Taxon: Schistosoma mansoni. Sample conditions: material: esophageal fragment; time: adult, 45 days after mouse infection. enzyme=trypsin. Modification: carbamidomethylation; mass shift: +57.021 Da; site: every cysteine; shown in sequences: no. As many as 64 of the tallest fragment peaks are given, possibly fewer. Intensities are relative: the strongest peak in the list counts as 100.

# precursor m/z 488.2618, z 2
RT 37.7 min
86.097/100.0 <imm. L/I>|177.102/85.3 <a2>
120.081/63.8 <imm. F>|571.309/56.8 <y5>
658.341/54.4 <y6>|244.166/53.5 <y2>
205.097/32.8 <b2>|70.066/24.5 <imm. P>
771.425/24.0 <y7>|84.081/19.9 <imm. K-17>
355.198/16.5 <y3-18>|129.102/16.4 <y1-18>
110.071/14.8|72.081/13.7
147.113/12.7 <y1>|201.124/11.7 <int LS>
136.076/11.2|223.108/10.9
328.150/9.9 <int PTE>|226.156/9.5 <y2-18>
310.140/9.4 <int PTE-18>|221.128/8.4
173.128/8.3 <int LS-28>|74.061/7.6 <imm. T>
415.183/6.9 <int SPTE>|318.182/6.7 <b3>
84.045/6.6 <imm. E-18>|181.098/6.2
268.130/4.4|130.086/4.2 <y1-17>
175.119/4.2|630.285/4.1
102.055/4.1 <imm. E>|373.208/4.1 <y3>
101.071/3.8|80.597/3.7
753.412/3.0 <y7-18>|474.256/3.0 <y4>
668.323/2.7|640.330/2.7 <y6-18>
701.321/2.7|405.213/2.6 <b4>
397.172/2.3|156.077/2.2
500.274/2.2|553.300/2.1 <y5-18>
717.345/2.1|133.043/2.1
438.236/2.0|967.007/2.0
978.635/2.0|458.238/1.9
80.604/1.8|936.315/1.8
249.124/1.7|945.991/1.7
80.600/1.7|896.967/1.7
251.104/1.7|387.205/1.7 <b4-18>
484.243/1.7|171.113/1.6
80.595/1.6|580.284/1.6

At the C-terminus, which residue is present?
K, that is, lysine.

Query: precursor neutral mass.
974.509 Da, where the mass equals 2 times (m/z − 1.00728).

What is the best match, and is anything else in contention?
- GFLSPTEPK (confidence 99%)

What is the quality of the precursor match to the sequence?
The calculated m/z comes out at 488.2609, for an error of +1.8 ppm.

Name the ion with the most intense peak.
Peak at m/z 86.097, assigned imm. L/I: the immonium ion of leucine or isoleucine.

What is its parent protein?
Ubiquitin carboxyl-terminal hydrolase 7 (A0A3Q0KIU5), residues 212 to 220.